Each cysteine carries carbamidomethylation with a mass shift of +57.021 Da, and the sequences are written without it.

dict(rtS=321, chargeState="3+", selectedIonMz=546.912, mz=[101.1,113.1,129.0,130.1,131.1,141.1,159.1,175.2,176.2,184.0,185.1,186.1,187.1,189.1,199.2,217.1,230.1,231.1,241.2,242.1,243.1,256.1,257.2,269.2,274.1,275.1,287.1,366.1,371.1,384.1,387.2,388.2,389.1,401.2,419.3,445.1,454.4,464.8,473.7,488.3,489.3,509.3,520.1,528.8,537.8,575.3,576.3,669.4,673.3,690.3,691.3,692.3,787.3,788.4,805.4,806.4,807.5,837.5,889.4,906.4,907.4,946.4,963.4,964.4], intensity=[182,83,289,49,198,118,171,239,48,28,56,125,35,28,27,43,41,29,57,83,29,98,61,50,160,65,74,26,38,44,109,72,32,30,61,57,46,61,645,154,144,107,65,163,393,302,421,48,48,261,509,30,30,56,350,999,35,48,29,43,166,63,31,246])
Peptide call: MELDFGHFDERDK [more likely than not]
Neutral mass: 1637.714 Da
Annotated peaks:
y_4++	274.1
y_7	946.4
y_7++	473.7
y_11++	690.3
b_2++	131.1
y_1-H2O	129.0
y_3-NH3	401.2
b_9-H2O++	537.8

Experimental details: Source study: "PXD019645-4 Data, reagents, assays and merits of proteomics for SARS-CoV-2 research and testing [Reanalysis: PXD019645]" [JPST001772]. Proteins were subjected to digestion with trypsin. The instrument was Orbitrap Fusion Lumos. Fragment tolerance: 0.5 m/z.